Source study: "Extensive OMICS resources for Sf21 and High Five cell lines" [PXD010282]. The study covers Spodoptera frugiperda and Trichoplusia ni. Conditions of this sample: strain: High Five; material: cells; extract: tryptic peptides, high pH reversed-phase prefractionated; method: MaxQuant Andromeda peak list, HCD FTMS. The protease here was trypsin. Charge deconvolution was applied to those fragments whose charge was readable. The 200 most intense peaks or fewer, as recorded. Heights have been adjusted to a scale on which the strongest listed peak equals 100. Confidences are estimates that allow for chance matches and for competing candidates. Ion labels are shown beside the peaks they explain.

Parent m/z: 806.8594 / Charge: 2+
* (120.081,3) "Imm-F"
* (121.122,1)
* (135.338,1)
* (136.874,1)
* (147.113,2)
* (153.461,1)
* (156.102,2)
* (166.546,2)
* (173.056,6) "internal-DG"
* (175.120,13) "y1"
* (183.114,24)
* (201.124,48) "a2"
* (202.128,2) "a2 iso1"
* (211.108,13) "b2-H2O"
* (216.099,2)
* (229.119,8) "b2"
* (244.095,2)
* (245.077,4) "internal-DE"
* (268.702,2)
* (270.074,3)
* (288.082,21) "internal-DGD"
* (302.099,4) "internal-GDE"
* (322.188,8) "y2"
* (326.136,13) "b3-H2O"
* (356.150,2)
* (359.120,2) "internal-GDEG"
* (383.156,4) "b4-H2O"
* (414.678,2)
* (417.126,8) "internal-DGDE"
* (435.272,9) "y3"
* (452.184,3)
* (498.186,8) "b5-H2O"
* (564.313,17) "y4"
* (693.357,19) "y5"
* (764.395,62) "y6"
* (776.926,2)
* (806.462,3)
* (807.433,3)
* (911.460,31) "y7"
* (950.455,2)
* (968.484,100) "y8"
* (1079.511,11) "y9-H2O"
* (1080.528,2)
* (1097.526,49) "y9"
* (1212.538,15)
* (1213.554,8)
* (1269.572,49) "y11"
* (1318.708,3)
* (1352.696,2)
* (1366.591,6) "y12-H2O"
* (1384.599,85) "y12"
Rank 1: EVDGDEGFAEELFR
Assignment confidence: 99%
Could also be: none
Mods: none
Molecular formula: C70H101N17O27
Calculated mass: 1611.7053 Da
Precursor mass error: -0.6 ppm
Matched intensity: 87%
Bonds covered: 11 of 13
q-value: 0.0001
From protein: UPF0518 protein GF15501 isoform X1 (LOC113499151, A0A7E5W3T6)
Residues: 641-654
Organism: Trichoplusia ni
Observed mass: 1611.704 Da
Residues the ladder does not order: E1-V2, G4-D5